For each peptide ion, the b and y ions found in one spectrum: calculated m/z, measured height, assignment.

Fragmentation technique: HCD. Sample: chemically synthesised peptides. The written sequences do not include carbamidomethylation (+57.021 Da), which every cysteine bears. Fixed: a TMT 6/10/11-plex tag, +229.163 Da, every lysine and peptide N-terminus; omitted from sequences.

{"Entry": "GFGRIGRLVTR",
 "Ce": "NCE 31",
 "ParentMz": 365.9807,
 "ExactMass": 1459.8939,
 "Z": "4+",
 "peaks": [[175.119,22,"y1"],[188.121,3,"y3 2+"],[276.167,48,"y2"],[287.192,35,"b1"],[324.195,23,"b4 2+"],[325.201,34,"b7 3+"],[343.221,6,"y9 3+"],[351.224,100,"y6 2+"],[362.896,6,"b8 3+"],[375.235,37,"y3"],[392.244,6,"y10 3+"],[395.919,6,"b9 3+"],[407.767,72,"y7 2+"],[409.248,9,"b6 2+"],[429.601,13,"b10 3+"],[434.260,28,"b2"],[488.319,21,"y4"],[491.282,18,"b3"]]}

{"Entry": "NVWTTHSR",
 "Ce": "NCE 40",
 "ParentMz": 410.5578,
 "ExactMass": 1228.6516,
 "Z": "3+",
 "peaks": [[175.119,35,"y1"],[200.109,16,"y3 2+"],[250.632,5,"y4 2+"],[262.151,24,"y2"],[344.213,100,"b1"],[399.210,28,"y3"],[443.282,72,"b2"],[500.258,25,"y4"],[601.305,23,"y5"],[629.361,9,"b3"],[730.409,2,"b4"],[787.385,2,"y6"]]}

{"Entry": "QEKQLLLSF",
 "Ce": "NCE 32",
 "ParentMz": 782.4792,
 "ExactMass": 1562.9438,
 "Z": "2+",
 "peaks": [[166.086,1,"y1"],[253.118,4,"y2"],[358.229,3,"b1"],[486.798,17,"b4 2+"],[543.340,51,"b5 2+"],[599.882,100,"b6 2+"],[656.424,81,"b7 2+"],[699.940,37,"b8 2+"],[844.529,1,"b3"],[972.588,3,"b4"],[1077.687,3,"y7"],[1085.672,4,"b5"],[1198.756,3,"b6"],[1206.729,2,"y8"]]}

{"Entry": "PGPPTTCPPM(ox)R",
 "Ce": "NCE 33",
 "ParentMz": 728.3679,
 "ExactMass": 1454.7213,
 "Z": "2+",
 "peaks": [[175.119,44,"y1"],[327.223,5,"b1"],[384.244,100,"b2"],[481.297,11,"b3"],[516.260,20,"y4"],[536.749,7,"y9 2+"],[679.398,9,"b5"],[780.445,19,"b6"],[940.476,72,"b7"],[975.439,8,"y8"],[1072.491,19,"y9"],[1129.513,8,"y10"]]}

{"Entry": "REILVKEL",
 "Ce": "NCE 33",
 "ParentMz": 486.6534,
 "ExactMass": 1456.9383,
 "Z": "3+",
 "peaks": [[132.102,20,"y1"],[193.639,16,"b1 2+"],[258.161,68,"b2 2+"],[261.145,8,"y2"],[314.703,32,"b3 2+"],[371.245,52,"b4 2+"],[386.271,16,"b1"],[420.779,52,"b5 2+"],[515.314,8,"b2"],[599.408,32,"b6 2+"],[618.402,100,"y3"],[628.398,8,"b3"],[663.929,12,"b7 2+"],[717.471,48,"y4"],[741.482,12,"b4"],[830.555,16,"y5"],[840.550,8,"b5"],[943.639,12,"y6"]]}

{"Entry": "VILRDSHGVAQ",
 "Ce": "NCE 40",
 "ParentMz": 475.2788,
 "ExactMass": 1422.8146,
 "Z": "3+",
 "peaks": [[147.076,56,"y1"],[218.114,22,"y2"],[329.239,13,"b1"],[356.258,4,"b4 2+"],[413.771,24,"b5 2+"],[442.323,9,"b2"],[457.287,31,"b6 2+"],[525.817,32,"b7 2+"],[554.327,100,"b8 2+"],[555.407,3,"b3"],[603.861,11,"b9 2+"],[639.380,2,"b10 2+"],[826.535,2,"b5"],[913.567,2,"b6"]]}

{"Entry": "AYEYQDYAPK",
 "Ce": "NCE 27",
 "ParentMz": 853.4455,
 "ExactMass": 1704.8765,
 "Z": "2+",
 "peaks": [[301.207,19,"b1"],[376.276,5,"y1"],[464.271,12,"b2"],[473.328,100,"y2"],[544.366,21,"y3"],[593.313,25,"b3"],[707.429,41,"y4"],[756.377,12,"b4"],[822.456,10,"y5"],[884.435,11,"b5"],[950.514,10,"y6"],[999.462,44,"b6"],[1113.578,9,"y7"],[1162.525,14,"b7"],[1233.562,29,"b8"],[1242.620,4,"y8"],[1405.684,4,"y9"]]}

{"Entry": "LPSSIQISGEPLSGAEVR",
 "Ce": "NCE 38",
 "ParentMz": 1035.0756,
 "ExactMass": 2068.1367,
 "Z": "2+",
 "peaks": [[175.119,20,"y1"],[274.187,28,"y2"],[343.254,100,"b1"],[403.230,3,"y3"],[440.307,3,"b2"],[474.267,2,"y4"],[527.339,6,"b3"],[531.289,5,"y5"],[614.371,14,"b4"],[618.321,5,"y6"],[727.455,8,"b5"],[828.457,32,"y8"],[855.514,13,"b6"],[863.952,1,"y17 2+"],[957.500,2,"y9"],[968.598,5,"b7"],[1014.521,7,"y10"],[1055.630,2,"b8"],[1101.553,15,"y11"],[1112.651,1,"b9"],[1214.638,8,"y12"],[1241.694,6,"b10"],[1342.696,7,"y13"],[1455.780,3,"y14"],[1542.812,2,"y15"],[1629.844,1,"y16"],[1726.897,13,"y17"]]}

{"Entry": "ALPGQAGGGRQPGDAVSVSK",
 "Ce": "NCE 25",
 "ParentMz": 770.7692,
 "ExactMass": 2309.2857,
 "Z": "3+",
 "peaks": [[301.207,9,"b1"],[376.276,3,"y1"],[414.291,29,"b2"],[463.308,4,"y2"],[544.811,2,"y9 2+"],[547.817,9,"b10 2+"],[562.376,2,"y3"],[611.846,7,"b11 2+"],[649.408,6,"y4"],[696.424,2,"b5"],[746.397,100,"b14 2+"],[767.461,1,"b6"],[781.915,2,"b15 2+"],[819.514,45,"y6"],[831.450,4,"b16 2+"],[874.966,2,"b17 2+"],[900.482,1,"y17 2+"],[924.500,3,"b18 2+"],[949.008,36,"y18 2+"],[968.016,2,"b19 2+"],[1005.550,6,"y19 2+"],[1088.615,4,"y9"],[1216.673,1,"y10"]]}

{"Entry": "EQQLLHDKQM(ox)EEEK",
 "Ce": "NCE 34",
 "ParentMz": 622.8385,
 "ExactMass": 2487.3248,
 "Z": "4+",
 "peaks": [[359.213,10,"b1"],[376.276,25,"y1"],[484.285,22,"b8 3+"],[487.271,20,"b2"],[489.782,15,"b6 2+"],[505.318,30,"y2"],[526.972,35,"b9 3+"],[547.296,30,"b7 2+"],[549.952,35,"y9 3+"],[575.983,12,"b10 3+"],[587.647,5,"y10 3+"],[615.330,100,"b3"],[618.998,8,"b11 3+"],[625.341,2,"y11 3+"],[634.361,25,"y3"],[662.012,5,"b12 3+"],[698.381,25,"y7 2+"],[705.026,2,"b13 3+"],[725.925,5,"b8 2+"],[728.414,70,"b4"],[755.895,30,"y8 2+"],[763.404,20,"y4"],[789.954,2,"b9 2+"],[824.424,32,"y9 2+"],[841.498,48,"b5"],[880.966,8,"y10 2+"],[910.439,5,"y5"]]}